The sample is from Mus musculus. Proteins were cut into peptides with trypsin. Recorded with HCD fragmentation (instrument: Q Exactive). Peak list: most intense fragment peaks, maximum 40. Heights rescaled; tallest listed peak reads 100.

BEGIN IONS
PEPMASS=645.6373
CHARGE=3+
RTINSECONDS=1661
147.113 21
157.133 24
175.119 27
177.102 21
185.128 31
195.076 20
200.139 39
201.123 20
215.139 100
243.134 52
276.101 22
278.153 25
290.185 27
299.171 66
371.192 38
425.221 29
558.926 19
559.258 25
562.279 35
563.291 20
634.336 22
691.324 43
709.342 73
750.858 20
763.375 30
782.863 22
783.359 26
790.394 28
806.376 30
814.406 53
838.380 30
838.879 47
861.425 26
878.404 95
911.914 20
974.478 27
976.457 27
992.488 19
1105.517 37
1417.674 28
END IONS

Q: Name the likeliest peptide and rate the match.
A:
* LEQM(+15.99)PSKEDAVEHFMK (confidence 99%)

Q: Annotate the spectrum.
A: 147.113: y1, 278.153: y2, 425.221: y3, 562.279: y4, 691.324: y5, 790.394: y6, 861.425: y7, 976.457: y8, 1417.674: y12, 709.342: y12^2, 782.863: y13^2, 243.134: b2, 371.192: b3, 750.858: y13-CH4SO^2, 838.380: y14-NH3^2, 215.139: a2, 276.101: internal-QM(+15.99), 783.359: y13^2 iso1, 838.879: y14-NH3^2 iso1

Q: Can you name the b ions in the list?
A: b2 and b3.